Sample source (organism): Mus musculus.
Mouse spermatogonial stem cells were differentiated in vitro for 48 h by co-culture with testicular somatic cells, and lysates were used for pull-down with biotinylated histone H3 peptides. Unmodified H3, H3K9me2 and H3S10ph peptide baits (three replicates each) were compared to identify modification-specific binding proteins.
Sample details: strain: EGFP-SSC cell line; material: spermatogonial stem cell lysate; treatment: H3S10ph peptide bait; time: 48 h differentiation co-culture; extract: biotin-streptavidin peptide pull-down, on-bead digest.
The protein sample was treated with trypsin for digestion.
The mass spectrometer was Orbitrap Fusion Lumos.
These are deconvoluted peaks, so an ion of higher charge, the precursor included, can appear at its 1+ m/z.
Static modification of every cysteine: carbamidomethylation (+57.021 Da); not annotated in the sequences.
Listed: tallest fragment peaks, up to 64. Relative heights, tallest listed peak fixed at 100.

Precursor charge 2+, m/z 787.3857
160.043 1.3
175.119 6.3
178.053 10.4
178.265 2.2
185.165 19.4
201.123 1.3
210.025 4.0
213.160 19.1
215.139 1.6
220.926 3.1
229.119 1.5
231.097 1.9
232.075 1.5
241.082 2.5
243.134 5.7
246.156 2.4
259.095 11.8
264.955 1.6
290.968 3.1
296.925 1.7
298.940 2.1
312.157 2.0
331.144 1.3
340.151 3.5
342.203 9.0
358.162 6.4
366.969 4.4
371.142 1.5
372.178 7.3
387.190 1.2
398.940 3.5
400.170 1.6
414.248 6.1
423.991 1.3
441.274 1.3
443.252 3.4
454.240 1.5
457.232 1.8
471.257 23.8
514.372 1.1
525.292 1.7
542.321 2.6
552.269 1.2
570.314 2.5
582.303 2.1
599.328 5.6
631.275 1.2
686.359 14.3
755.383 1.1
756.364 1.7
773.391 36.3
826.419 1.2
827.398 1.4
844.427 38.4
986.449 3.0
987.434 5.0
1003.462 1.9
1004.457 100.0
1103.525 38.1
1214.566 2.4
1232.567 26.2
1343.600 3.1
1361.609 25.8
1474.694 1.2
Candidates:
- VLEEVCASSQGPAAR: confident
Elemental formula: C64H108N20O24S
Theoretical neutral mass: 1572.7566 Da
Precursor mass error: +0.2 ppm
Share of listed intensity explained: 76%
Cleavages seen: 12 of 14
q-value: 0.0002
Protein match: RRP12-like protein (Rrp12, Q6P5B0)
Protein positions: 795-809
Protein's organism: Mus musculus
Precursor neutral mass: 1572.757 Da
Residues the ladder does not order: Q10-G11, P12-A13
Fragment ions: y10 = 1004.46, y9 = 844.43, y8 = 773.39, y12 = 1232.57, y13 = 1361.61, a2 = 185.17, b2 = 213.16, y7 = 686.36, EE internal = 259.10, b3 = 342.20, LEE internal = 372.18, EEV internal = 358.16, y1 = 175.12, y4 = 414.25, LE internal = 243.13, y6 = 599.33, y10-NH3 = 987.43, EEV-H2O internal = 340.15, y13-H2O = 1343.60, y10-H2O = 986.45, a5 = 542.32, EE-H2O internal = 241.08, b5 = 570.31, y2 = 246.16, y12-H2O = 1214.57, y6-NH3 = 582.30, EE-CO internal = 231.10, y8-NH3 = 756.36, LE-CO internal = 215.14, EV internal = 229.12, y5-NH3 = 454.24, CA internal = 232.08, y9-NH3 = 827.40, VCA internal = 331.14, EV-CO internal = 201.12, y14 = 1474.69, y11^2 = 552.27, y9-H2O = 826.42, y8-H2O = 755.38